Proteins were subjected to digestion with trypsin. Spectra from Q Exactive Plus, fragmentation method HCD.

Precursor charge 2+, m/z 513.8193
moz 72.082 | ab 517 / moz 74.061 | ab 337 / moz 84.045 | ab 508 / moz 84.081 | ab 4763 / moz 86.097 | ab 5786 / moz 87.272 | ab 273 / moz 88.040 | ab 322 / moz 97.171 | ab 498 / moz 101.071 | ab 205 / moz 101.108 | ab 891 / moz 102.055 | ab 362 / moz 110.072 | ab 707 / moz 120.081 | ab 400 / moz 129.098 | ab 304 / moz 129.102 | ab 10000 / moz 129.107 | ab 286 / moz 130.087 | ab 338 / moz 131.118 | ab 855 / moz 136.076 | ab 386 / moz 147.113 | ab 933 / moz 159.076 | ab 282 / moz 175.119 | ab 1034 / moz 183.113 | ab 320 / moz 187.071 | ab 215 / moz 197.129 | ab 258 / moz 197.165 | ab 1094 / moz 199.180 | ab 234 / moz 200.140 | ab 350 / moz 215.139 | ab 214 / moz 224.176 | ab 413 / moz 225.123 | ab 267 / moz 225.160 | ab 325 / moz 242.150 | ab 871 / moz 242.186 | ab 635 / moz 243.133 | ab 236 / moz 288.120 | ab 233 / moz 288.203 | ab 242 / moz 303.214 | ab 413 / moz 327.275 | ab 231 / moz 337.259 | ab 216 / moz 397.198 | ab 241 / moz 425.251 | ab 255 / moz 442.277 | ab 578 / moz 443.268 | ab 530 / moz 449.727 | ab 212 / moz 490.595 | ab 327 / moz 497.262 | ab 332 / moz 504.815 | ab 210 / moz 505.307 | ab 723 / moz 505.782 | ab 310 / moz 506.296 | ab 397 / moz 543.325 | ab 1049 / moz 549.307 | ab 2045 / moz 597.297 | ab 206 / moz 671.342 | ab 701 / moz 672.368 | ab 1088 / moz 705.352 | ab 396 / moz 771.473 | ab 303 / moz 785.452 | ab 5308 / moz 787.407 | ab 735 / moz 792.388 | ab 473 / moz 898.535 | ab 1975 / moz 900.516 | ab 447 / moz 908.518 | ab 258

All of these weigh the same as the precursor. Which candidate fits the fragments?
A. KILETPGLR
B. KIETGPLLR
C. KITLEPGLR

The peptide is KILETPGLR (A).

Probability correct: 99%
Annotated peaks: immonium L/I = 86.097, y(7) = 785.452, immonium K-17 = 84.081, y(8) = 898.535, y(6) = 672.368, y(5) = 543.325, y(1) = 175.119, a(1) = 101.108, precursor-17^2 = 505.307, b(2) = 242.186, y(4) = 442.277, immonium E-18 = 84.045, b(2)-18 = 224.176, immonium E = 102.055, immonium T = 74.061, b(2)-17 = 225.160, y(4)-17 = 425.251, y(2) = 288.203, a(3) = 327.275, b(3)-18 = 337.259, precursor-18^2 = 504.815